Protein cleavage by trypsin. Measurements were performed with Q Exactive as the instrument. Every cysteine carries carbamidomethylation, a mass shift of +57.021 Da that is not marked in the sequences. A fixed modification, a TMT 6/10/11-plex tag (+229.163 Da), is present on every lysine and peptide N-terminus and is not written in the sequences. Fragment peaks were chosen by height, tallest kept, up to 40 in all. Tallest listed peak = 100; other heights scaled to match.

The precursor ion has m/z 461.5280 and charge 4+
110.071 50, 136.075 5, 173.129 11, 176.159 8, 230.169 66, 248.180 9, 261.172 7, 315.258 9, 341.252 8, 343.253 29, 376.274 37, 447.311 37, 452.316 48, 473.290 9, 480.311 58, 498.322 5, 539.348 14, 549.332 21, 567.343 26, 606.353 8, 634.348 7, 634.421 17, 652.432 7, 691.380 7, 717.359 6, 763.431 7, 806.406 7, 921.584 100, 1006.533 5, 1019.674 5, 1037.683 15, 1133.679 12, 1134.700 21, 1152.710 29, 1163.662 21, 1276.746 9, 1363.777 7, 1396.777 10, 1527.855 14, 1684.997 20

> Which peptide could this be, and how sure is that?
{"LHSLKDEDAK": 0.99}

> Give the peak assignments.
- 230.169: whole tag
- 480.311: b(2)
- 110.071: imm. H
- 452.316: a(2)
- 376.274: y(1)
- 447.311: y(2)
- 1152.710: b(6)
- 343.253: b(1)
- 567.343: b(3)
- 1163.662: y(6)
- 1134.700: b(6)-H2O
- 549.332: b(3)-H2O
- 1037.683: b(5)
- 539.348: a(3)
- 1396.777: b(8)
- 473.290: int KD
- 1276.746: y(7)
- 315.258: a(1)
- 806.406: y(5)
- 691.380: y(4)
- 1363.777: y(8)
- 717.359: int KDED
- 1019.674: b(5)-H2O

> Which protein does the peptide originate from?
Enoyl-CoA delta isomerase 1, mitochondrial (NEMVEDRAFT_v1g202353, A7RUI0), residues 206 to 215.

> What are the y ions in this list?
y1, y2, y4, y5, y6, y7 and y8.

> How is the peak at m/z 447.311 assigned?
That's y(2) at m/z 447.311, in other words the last 2 residues (AK), charge 1+.

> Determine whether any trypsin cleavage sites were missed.
The enzyme failed to cut after K5, giving a count of 1.